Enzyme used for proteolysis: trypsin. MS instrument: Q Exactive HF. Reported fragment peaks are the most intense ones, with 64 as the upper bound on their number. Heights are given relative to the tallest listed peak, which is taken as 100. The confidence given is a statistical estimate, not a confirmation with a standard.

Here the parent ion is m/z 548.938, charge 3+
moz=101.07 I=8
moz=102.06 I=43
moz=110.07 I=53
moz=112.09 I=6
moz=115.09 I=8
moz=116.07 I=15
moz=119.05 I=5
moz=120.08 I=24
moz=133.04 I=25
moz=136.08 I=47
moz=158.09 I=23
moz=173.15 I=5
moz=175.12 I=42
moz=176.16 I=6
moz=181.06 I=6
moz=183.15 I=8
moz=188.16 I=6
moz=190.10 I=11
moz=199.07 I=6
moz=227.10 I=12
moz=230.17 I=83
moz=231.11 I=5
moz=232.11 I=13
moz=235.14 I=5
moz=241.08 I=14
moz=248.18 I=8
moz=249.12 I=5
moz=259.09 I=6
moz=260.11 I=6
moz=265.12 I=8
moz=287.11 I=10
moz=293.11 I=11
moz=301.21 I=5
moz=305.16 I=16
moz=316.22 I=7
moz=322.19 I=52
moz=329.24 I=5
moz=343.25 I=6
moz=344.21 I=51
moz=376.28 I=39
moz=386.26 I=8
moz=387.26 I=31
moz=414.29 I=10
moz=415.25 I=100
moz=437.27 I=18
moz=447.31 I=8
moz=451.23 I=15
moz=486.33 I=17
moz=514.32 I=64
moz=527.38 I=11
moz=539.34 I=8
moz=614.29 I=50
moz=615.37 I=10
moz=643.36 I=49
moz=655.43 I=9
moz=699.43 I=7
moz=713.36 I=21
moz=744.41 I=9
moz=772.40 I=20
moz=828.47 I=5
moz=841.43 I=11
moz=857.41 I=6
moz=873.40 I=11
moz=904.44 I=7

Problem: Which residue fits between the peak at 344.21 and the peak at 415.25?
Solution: The separation is 71.04, consistent with alanine (A) at residue mass 71.04.

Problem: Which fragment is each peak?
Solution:
175.12 y1
322.19 y2
451.23 y3
614.29 y4
713.36 y5
873.40 y6
344.21 b1
415.25 b2
514.32 b3
643.36 b4
772.40 b5
158.09 y1-NH3
305.16 y2-NH3
316.22 a1
387.26 a2
486.33 a3
615.37 a4
744.41 a5
232.11 int C(+57.02)V-CO
241.08 int EE-H2O
259.09 int EE
260.11 int C(+57.02)V
265.12 int YE-CO
293.11 int YE
102.06 Imm-E
112.09 Imm-R-NH3
120.08 Imm-F
133.04 Imm-C(cam)
136.08 Imm-Y
230.17 intact tag

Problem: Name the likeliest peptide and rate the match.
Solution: (+229.16)-NAVEEC(+57.02)VYEFR
Confidence: almost certain, 99%

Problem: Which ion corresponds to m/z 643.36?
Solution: At m/z 643.36 the ion is b4, which denotes the first 4 residues (NAVE), charge 1+.

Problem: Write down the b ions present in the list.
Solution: b1, b2, b3, b4 and b5.

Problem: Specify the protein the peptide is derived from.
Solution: Heat shock protein 105 kDa (Hsph1, Q61699), residues 637 to 647.